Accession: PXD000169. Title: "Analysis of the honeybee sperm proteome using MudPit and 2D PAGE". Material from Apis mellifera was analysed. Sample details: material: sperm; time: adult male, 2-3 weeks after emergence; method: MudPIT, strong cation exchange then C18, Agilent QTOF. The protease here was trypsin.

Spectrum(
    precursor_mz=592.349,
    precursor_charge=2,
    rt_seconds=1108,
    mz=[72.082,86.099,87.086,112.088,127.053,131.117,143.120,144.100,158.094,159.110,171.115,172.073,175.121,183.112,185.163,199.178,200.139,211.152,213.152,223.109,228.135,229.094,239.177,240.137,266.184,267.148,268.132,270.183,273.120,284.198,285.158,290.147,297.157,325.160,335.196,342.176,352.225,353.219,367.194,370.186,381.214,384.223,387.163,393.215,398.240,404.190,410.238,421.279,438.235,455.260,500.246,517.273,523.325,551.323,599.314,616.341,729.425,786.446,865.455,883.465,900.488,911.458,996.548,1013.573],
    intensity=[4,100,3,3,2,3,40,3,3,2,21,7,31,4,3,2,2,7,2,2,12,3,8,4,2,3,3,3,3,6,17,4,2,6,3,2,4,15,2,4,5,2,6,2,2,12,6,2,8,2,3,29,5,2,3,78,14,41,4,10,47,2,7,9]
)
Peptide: GLLNGIVINDR
Assignment confidence: 90%
Molecular formula: C51H90N16O16
Monoisotopic mass: 1182.6721 Da
Explained intensity: 67%
Cleavages seen: 9 of 10
From protein: Ornithine aminotransferase, mitochondrial (410582, A0A7M7IW91)
Position in protein: 425-435
Order taken from the database: G1-L2
Peak annotations: y5+ at 616.341 | y8+ at 900.488 | y7+ at 786.446 | a2+ at 143.120 | y1+ at 175.121 | y4+ at 517.273 | b2+ at 171.115 | internal-LNG at 285.158 | y6+ at 729.425 | y3+ at 404.190 | internal-LN at 228.135 | y8-NH3+ at 883.465 | y9+ at 1013.573 | b5-NH3+ at 438.235 | internal-NG at 172.073 | y9-NH3+ at 996.548 | y3-NH3+ at 387.163 | b3+ at 284.198 | b4-NH3+ at 381.214 | imm(V) at 72.082 | y2+ at 290.147 | y4-NH3+ at 500.246 | y2-NH3+ at 273.120 | internal-GIV at 270.183 | y5-NH3+ at 599.314 | imm(R-NH3) at 112.088 | y1-NH3+ at 158.094 | internal-NGIV at 384.223 | internal-LN-CO at 200.139 | b6-NH3+ at 551.323 | b4+ at 398.240 | b5+ at 455.260 | b3-H2O+ at 266.184